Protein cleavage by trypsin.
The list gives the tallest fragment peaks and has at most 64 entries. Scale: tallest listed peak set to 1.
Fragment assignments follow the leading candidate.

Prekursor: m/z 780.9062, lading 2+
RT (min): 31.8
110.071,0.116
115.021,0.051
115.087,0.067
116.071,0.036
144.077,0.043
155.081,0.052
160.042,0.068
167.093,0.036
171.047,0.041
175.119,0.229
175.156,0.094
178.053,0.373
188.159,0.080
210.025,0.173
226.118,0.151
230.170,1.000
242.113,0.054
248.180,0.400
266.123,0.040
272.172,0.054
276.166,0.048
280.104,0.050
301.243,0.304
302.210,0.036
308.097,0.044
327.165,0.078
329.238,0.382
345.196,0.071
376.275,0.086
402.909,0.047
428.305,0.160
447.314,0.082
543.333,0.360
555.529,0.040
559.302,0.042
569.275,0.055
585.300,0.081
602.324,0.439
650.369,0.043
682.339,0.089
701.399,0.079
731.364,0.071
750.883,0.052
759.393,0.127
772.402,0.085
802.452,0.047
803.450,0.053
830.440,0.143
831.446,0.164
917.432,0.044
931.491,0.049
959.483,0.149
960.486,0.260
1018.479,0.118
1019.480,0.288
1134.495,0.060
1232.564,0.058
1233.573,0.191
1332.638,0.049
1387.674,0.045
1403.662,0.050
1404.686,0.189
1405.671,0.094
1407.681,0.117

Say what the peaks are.
y1 +R 175.119
y2 +T 276.166
y5 +PQT 602.324
y6 +E 731.364
y8 +GE 917.432
y9 +T 1018.479
y11 +VD 1232.564
b1 +(+229.16)-V 329.238
b2 +V 428.305
b3 +D 543.333
b5 +TG 701.399
b6 +E 830.440
b7 +E 959.483
y5-NH3 585.300
a1 301.243
a6 802.452
a7 931.491
PQT internal 327.165
intact tag 230.170

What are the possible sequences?
(+229.16)-VVDTGEEPQTTR 0.99